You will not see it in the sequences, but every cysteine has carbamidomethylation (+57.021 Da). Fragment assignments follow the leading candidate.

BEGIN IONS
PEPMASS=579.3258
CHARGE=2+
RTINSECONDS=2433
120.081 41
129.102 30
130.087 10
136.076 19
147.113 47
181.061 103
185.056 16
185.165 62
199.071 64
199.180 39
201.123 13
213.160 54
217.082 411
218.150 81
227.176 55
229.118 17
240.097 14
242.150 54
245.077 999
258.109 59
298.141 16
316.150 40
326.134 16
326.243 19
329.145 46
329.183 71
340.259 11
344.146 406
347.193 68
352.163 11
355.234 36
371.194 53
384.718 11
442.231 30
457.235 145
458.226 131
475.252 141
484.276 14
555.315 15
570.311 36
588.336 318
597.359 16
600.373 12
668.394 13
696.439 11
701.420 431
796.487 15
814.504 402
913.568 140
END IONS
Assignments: {"147.113": "y1 +K", "218.150": "y2 +A", "347.193": "y3 +E", "475.252": "y4 +Q", "588.336": "y5 +I", "701.420": "y6 +L", "814.504": "y7 +L", "913.568": "y8 +V", "245.077": "b2 +DE", "344.146": "b3 +V", "570.311": "b5 +LL", "129.102": "y1-18", "130.087": "y1-17", "201.123": "y2-17", "329.183": "y3-18", "458.226": "y4-17", "796.487": "y7-18", "326.134": "b3-18", "217.082": "a2", "316.150": "a3", "185.165": "int. VL-28", "199.180": "int. LL-28", "213.160": "int. VL", "227.176": "int. LL", "229.118": "int. EV", "240.097": "int. QE-18", "242.150": "int. IQ", "258.109": "int. QE", "326.243": "int. VLL", "329.145": "int. QEA", "340.259": "int. LLI", "355.234": "int. LIQ", "371.194": "int. IQE", "442.231": "int. IQEA", "484.276": "int. LIQE"}
Best match: DEVLLIQEAK (confidence 99%)
Modifications: none
Monoisotopic mass: 1156.6340 Da
Bond coverage: 8 of 9
Taxon: Homo sapiens
Observed mass: 1156.637 Da

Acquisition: Species: Homo sapiens. Fragment ions were generated by HCD.